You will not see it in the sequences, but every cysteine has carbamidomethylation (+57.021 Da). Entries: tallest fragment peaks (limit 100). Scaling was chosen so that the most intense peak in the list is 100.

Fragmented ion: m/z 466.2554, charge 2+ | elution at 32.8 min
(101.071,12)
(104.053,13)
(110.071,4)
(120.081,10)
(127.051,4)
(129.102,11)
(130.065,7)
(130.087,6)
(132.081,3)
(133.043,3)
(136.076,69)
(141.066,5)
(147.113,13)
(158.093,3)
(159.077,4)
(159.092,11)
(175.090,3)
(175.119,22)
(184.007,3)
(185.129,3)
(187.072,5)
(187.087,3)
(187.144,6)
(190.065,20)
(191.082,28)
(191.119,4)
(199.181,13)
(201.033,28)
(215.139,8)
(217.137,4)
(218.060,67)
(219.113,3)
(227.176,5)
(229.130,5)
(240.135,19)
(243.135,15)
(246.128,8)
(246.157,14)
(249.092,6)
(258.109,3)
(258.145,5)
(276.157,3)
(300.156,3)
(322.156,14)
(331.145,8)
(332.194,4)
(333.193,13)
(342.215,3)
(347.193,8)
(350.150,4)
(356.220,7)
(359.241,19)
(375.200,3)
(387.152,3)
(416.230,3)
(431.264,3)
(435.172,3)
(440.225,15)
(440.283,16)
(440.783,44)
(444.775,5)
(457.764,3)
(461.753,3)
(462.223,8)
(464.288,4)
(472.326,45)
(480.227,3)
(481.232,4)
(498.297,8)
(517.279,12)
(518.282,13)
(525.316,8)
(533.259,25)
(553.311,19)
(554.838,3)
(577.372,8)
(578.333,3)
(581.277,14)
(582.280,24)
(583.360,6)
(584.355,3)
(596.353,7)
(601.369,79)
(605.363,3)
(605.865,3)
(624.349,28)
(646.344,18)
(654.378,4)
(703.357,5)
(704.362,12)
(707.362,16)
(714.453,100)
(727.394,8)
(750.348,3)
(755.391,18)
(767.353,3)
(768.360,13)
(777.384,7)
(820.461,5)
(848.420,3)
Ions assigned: {"133.043": "C(cam) immonium", "158.093": "y1-NH3", "175.119": "y1", "190.065": "a2", "218.060": "b2", "229.130": "y2-NH3", "246.157": "y2", "331.145": "b3", "342.215": "y3-NH3", "356.220": "int LEL", "359.241": "y3", "472.326": "y4", "583.360": "y5-H2O", "601.369": "y5", "714.453": "y6"}
Candidate: GCLELLAR
P(correct): 0.99
Calculated monoisotopic mass: 930.4957 Da
Precursor error: +0.6 ppm
Intensity explained: 33%
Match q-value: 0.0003
Measured neutral mass: 930.496 Da

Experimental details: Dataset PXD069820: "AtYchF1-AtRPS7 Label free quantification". The sample originates from Arabidopsis thaliana. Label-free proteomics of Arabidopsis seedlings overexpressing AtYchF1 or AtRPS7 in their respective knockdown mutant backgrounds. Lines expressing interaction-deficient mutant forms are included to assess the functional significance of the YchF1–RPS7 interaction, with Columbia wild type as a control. enzyme=trypsin. Spectra were acquired by HCD fragmentation; the instrument was Orbitrap Fusion Lumos.